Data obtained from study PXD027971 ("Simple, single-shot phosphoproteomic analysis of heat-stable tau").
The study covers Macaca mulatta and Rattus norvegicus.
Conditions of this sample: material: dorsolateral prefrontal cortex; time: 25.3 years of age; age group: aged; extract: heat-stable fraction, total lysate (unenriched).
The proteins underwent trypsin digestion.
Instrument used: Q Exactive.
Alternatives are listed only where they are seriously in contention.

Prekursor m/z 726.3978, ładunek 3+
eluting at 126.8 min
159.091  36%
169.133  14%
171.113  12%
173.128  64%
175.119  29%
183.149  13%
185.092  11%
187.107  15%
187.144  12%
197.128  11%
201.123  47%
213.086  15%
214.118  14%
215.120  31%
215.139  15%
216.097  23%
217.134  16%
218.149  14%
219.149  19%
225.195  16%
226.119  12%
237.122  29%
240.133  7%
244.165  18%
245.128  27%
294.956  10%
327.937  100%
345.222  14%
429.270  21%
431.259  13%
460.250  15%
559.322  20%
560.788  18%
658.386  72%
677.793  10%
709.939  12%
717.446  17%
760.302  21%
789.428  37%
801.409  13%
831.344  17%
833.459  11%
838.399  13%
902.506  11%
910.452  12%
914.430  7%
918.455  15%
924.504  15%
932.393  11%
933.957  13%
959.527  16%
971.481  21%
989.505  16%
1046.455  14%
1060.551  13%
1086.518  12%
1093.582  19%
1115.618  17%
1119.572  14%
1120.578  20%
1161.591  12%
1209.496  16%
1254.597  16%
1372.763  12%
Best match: TVLTGTKDTVTTGLMGAVNVAK
Certainty: good
PTMs: none
Calculated mass: 2176.1773 Da
Backbone bonds with an ion: 7 of 21
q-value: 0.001
Observed mass: 2176.172 Da
Peaks accounted for: 173.128 is a2 | 201.123 is b2 | 218.149 is y2 | 431.259 is y4 | 658.386 is y7 | 789.428 is y8 | 902.506 is y9 | 959.527 is y10